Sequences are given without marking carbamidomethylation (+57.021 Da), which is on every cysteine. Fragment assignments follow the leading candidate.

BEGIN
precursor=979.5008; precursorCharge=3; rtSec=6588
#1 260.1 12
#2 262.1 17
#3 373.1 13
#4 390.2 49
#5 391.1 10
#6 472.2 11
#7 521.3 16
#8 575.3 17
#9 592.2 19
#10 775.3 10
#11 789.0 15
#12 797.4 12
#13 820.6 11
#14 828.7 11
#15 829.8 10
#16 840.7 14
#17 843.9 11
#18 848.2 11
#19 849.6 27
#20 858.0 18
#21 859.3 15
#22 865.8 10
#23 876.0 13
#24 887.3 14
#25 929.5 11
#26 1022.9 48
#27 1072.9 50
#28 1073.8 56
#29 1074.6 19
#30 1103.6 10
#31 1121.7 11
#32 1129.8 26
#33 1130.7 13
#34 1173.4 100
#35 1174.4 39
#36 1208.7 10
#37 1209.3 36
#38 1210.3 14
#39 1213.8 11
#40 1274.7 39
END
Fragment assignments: 260.1 (y_2), 929.5 (y_8), 887.3 (y_16(2+)), 1022.9 (y_19(2+)), 1072.9 (y_20(2+)), 1129.8 (y_21(2+)), 1173.4 (y_22(2+)), 1208.7 (y_23(2+)), 1274.7 (y_24(2+)), 262.1 (b_2), 390.2 (b_3), 521.3 (b_4), 592.2 (b_5), 373.1 (b_3-NH3), 575.3 (b_5-NH3), 775.3 (b_7-NH3), 391.1 (b_3+i)
Best match: NFQMASITSPSLVVECGGERVESVVIK, probability 90%
Mods: only the fixed ones; Monoisotopic mass: 2935.4783 Da; Share of listed intensity explained: 54%; Bond coverage: 10 of 26; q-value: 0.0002; Species: Homo sapiens; Observed mass: 2935.481 Da; Residues the ladder does not order: N1-F2, S9-S11, L12-E19, R20-V25, I26-K27

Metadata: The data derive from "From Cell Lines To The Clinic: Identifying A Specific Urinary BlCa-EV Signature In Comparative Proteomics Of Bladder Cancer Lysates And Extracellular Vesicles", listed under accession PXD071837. The specimen is from Homo sapiens. The proteins had been digested by trypsin. Spectra were acquired by HCD fragmentation; the instrument was Orbitrap Eclipse. Fragment masses are of low resolution, good to about 0.5 m/z.